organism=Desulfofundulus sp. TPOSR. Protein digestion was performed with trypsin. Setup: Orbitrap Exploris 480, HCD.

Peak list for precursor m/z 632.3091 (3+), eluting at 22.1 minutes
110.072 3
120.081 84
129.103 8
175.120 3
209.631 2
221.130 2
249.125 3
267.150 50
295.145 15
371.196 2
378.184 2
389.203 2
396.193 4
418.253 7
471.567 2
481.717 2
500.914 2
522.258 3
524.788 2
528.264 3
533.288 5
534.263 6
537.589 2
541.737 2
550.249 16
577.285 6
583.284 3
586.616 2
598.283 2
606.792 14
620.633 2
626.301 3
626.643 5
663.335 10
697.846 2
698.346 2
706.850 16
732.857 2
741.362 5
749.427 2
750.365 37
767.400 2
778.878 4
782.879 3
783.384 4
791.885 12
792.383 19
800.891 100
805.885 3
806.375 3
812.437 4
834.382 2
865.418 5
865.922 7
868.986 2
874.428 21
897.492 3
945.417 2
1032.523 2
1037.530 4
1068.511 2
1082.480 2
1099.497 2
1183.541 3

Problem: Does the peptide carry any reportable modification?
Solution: No modification to report.

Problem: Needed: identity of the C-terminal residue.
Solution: R, that is, arginine.

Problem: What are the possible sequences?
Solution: FFTSSLIHQGEDDRSR
How sure: confident, 99%

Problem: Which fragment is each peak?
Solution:
110.072: Imm-H
120.081: Imm-F
175.120: y1
209.631: y3^2
221.130: int FT-28
249.125: int FT
267.150: a2
295.145: b2
378.184: b3-18
389.203: int TSSL
396.193: b3
418.253: y3
481.717: y8^2
534.263: y14^3
541.737: y9-17^2
550.249: y9^2
583.284: y15^3
598.283: y10-17^2
606.792: y10^2
626.301: precursor-18^3
663.335: y11^2
697.846: y12-18^2
698.346: y12-18^2 M+1
706.850: y12^2
741.362: y13-18^2
750.365: y13^2
791.885: y14-18^2
792.383: y14-17^2
800.891: y14^2
865.418: y15-18^2
865.922: y15-18^2 M+1
874.428: y15^2
1099.497: y9